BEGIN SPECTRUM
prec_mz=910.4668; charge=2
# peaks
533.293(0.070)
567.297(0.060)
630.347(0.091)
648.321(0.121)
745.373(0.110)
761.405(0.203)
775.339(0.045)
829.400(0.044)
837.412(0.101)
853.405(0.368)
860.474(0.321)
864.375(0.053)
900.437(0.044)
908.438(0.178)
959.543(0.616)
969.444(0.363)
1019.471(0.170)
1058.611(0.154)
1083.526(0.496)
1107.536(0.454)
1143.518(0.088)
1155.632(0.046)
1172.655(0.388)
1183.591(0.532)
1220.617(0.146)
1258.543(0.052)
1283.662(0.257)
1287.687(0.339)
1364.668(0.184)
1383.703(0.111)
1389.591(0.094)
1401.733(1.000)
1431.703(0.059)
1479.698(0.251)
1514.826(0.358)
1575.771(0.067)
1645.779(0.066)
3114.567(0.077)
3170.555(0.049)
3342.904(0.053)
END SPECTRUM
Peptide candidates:
1) NLLDGSIAQYN[Deamidated]DTAVPK [about even, 45%]
2) NLLDGSLAQYN[Deamidated]DTAVPK [about even, 45%]
These differ only by I and L, which have the same mass.
Neutral mass: 1818.919 Da
Interpreted peaks for the first candidate: 630.347 y6, 745.373 y7, 908.438 y8, 1019.471 y9-NH3, 1107.536 y10, 1220.617 y11, 1364.668 y13, 1479.698 y14

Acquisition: The material is from Clostridioides difficile 630. The study compares the proteomes of Peptoclostridium difficile vegetative cells and spores. 15N-labelled vegetative cells are mixed with unlabelled spores for relative quantification of proteins shared or specific to each cell form. Protease used: trypsin.